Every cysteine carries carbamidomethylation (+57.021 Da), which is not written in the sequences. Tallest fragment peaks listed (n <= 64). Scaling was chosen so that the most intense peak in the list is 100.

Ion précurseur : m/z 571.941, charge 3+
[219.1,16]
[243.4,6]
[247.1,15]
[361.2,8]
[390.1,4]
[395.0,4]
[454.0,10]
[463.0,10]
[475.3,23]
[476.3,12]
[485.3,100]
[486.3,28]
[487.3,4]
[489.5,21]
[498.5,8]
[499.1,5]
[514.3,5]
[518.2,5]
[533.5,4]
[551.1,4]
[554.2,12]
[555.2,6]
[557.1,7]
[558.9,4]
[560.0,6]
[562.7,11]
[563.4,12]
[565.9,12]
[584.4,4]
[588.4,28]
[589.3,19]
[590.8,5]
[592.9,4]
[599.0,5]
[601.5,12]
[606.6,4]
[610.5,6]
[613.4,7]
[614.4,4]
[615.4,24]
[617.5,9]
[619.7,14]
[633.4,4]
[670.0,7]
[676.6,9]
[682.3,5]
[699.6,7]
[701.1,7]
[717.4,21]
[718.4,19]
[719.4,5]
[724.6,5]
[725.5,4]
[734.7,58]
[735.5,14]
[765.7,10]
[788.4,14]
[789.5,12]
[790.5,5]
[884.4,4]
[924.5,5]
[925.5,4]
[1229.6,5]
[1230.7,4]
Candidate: FVELCHDNDVPVNR (near certain)
Modifications: only the fixed ones
Chemical formula: C73H112N22O24S
Matched intensity: 44%
Source protein: Phosphoribosylformylglycinamidine synthase subunit PurL (purL, A0A9X5R4J5)
Measured neutral mass: 1712.801 Da
Residues whose order the peaks leave open: F1-V2, H6-N8, P11-R14
Labelled peaks:
[219.1,16] [a2]
[243.4,6] [y4 2+]
[247.1,15] [b2]
[361.2,8] [?]
[390.1,4] [?]
[395.0,4] [?]
[454.0,10] [?]
[463.0,10] [?]
[475.3,23] [?]
[476.3,12] [?]
[485.3,100] [y4]
[486.3,28] [y4 isotope]
[487.3,4] [?]
[489.5,21] [b4]
[498.5,8] [?]
[499.1,5] [?]
[514.3,5] [?]
[518.2,5] [?]
[533.5,4] [y9 2+]
[551.1,4] [?]
[554.2,12] [?]
[555.2,6] [?]
[557.1,7] [?]
[558.9,4] [?]
[560.0,6] [?]
[562.7,11] [?]
[563.4,12] [?]
[565.9,12] [b9 2+]
[584.4,4] [y5]
[588.4,28] [?]
[589.3,19] [?]
[590.8,5] [?]
[592.9,4] [?]
[599.0,5] [?]
[601.5,12] [?]
[606.6,4] [?]
[610.5,6] [?]
[613.4,7] [y10 2+]
[614.4,4] [?]
[615.4,24] [b10 2+]
[617.5,9] [?]
[619.7,14] [?]
[633.4,4] [?]
[670.0,7] [y11 2+]
[676.6,9] [?]
[682.3,5] [y6-NH3]
[699.6,7] [y6]
[701.1,7] [?]
[717.4,21] [?]
[718.4,19] [?]
[719.4,5] [?]
[724.6,5] [?]
[725.5,4] [?]
[734.7,58] [y12 2+]
[735.5,14] [?]
[765.7,10] [?]
[788.4,14] [?]
[789.5,12] [?]
[790.5,5] [?]
[884.4,4] [?]
[924.5,5] [?]
[925.5,4] [?]
[1229.6,5] [b10]
[1230.7,4] [b10 isotope]

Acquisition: The sample analysed here came from Cutibacterium granulosum DSM 20700. Cleaved with trypsin. Spectra were recorded on Orbitrap Fusion Lumos using CID fragmentation. Fragment tolerance: 0.5 m/z.